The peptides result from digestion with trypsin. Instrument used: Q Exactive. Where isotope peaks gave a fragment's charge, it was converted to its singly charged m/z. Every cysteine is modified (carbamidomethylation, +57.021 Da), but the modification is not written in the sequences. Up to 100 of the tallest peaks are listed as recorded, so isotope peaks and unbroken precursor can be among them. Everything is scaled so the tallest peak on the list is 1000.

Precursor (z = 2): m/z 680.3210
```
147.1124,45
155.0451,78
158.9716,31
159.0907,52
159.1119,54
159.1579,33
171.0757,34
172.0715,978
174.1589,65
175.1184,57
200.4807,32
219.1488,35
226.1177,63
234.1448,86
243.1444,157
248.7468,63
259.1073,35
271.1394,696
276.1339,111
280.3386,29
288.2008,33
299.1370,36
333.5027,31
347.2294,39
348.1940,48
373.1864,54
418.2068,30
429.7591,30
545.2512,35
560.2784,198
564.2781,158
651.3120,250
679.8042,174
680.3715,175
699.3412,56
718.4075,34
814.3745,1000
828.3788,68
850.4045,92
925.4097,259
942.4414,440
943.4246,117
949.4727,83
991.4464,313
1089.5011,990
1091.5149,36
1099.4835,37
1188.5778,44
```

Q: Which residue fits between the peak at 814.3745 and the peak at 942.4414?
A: Here the gap is 128.0669, a match for glutamine (Q) with its residue mass of 128.0586.

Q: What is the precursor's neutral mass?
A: The neutral mass is 1358.627 Da, from (m/z − 1.00728) × 2.

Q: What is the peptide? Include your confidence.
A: GNVFQYSGCLSK, 0.99

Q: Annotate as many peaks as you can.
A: 814.3745 [y7] | 1089.5011 [y9] | 172.0715 [b2] | 271.1394 [b3] | 942.4414 [y8] | 925.4097 [y8-NH3] | 651.3120 [y6] | 564.2781 [y5] | 243.1444 [a3] | 276.1339 [internal FQ] | 234.1448 [y2] | 155.0451 [b2-NH3] | 147.1124 [y1] | 1188.5778 [y10] | 347.2294 [y3] | 545.2512 [y9^2] | 418.2068 [b4]